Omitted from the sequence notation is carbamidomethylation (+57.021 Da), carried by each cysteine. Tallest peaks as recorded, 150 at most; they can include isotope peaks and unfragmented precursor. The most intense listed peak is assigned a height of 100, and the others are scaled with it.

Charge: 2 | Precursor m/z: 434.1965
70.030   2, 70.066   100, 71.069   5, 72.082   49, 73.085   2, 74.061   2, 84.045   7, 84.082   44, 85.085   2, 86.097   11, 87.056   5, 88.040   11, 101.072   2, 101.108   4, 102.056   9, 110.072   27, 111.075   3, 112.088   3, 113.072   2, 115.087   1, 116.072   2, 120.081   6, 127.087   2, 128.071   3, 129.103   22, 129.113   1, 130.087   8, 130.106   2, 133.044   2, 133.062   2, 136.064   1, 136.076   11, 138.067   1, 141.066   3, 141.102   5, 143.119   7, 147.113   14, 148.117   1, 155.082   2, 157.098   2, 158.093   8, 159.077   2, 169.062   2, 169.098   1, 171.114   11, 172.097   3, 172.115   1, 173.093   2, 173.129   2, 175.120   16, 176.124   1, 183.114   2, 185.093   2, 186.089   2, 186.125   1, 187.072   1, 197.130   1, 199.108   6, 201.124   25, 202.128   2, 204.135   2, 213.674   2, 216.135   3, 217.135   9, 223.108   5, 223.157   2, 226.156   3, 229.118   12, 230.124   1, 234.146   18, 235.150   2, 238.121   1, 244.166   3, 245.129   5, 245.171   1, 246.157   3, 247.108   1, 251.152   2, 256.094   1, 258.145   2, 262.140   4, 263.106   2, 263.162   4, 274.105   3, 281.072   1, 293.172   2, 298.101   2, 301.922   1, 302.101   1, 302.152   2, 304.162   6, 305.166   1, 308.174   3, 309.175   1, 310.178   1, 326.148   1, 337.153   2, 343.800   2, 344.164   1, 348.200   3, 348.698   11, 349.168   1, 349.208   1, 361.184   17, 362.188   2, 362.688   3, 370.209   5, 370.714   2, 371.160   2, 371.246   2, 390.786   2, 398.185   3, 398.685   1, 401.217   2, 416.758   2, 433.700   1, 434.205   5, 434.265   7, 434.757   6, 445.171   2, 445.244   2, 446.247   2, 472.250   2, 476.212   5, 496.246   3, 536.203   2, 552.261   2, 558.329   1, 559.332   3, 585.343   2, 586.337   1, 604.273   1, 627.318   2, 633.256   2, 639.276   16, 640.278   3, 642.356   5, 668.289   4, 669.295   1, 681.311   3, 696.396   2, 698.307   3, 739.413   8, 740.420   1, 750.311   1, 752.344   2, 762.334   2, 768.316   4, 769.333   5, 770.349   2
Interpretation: VEYDGER
P(correct): 0.99
Modified residues: none | Mass error: +1.7 ppm | Explained intensity: 28% | Bond coverage: 6 of 6 | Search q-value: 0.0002 | Protein match: Serine/threonine-protein kinase PLK1 (PLK1, P53350) | Taxon: Homo sapiens | Order not shown by the fragments: none
Matched peaks:
72.082	immonium V
201.124	a2+
361.184	y3+
639.276	y5+
175.120	y1+
229.118	b2+
136.076	immonium Y
88.040	immonium D
102.056	immonium E
158.093	y1-NH3+
84.045	immonium E-H2O
304.162	y2+
476.212	y4+
768.316	y6+
640.278	y5+ M+1
112.088	immonium R-NH3
202.128	a2+ M+1
362.188	y3+ M+1
73.085	immonium V M+1
129.113	immonium R
305.166	y2+ M+1
176.124	y1+ M+1
750.311	y6-H2O+
230.124	b2+ M+1
302.101	int(DGE)

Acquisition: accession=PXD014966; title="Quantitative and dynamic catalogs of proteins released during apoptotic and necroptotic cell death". Sample source (organism): Homo sapiens. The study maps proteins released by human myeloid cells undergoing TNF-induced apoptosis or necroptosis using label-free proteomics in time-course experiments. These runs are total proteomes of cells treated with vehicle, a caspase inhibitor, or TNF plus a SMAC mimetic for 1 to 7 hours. Sample conditions: time: 7 h; method: label-free. The protein sample was treated with trypsin for digestion. Which fragmentation method? HCD.